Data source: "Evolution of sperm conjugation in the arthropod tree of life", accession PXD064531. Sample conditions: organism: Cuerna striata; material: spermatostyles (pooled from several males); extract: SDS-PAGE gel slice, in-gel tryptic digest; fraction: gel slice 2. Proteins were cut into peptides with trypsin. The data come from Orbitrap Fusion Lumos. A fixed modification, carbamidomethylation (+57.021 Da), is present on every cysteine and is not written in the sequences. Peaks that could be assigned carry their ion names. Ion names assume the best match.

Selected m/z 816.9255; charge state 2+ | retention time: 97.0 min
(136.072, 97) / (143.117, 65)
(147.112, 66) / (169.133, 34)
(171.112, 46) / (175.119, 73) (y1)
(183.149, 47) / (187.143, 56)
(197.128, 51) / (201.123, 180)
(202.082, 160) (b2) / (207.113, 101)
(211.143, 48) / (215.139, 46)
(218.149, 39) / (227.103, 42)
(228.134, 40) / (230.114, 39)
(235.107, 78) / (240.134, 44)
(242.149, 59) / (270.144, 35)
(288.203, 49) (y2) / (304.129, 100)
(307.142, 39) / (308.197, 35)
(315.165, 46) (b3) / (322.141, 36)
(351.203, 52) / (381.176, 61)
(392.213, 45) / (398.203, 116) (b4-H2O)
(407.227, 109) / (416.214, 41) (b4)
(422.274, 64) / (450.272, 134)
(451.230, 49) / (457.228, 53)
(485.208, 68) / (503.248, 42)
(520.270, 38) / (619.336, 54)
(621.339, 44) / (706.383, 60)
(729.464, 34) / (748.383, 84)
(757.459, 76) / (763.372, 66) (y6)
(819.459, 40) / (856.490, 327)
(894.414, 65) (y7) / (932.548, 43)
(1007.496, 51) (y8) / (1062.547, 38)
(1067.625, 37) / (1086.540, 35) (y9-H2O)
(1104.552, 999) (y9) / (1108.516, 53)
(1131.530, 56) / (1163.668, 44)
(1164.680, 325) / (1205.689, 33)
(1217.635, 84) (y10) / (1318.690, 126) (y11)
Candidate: SNITLPLMSQMEIR (confidence 0.99)
Intensity explained: 35% | Backbone bonds with an ion: 9 of 13